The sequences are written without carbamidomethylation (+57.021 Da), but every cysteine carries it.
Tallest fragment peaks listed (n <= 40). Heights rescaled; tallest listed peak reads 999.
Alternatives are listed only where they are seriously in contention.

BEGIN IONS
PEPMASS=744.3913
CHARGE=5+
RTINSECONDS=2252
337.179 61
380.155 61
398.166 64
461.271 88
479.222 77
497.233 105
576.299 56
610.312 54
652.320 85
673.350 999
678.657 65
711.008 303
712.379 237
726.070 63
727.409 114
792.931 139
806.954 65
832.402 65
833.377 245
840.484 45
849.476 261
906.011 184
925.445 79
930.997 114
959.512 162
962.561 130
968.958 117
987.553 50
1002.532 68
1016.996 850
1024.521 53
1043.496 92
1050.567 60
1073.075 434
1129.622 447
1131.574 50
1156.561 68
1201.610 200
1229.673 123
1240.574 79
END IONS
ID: EGQTVILPVEKPIKPEGHLQMLYGNLCPDGSVAK
ID confidence: possible
Peak assignments:
m/z 337.179: y(7)++
m/z 398.166: b(4)-H2O
m/z 461.271: y(5)
m/z 497.233: b(5)-H2O
m/z 576.299: y(6)
m/z 610.312: b(6)-H2O
m/z 673.350: y(7)
m/z 833.377: y(8)

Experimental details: Material from Polytomella sp. SAG 198.80 was analysed. Sample conditions: strain: SAG 198.80; material: cells; medium: HBP medium with butyrate (1 gC/L); time: exponential growth phase. Enzyme: trypsin. Instrument for these spectra: Q Exactive HF.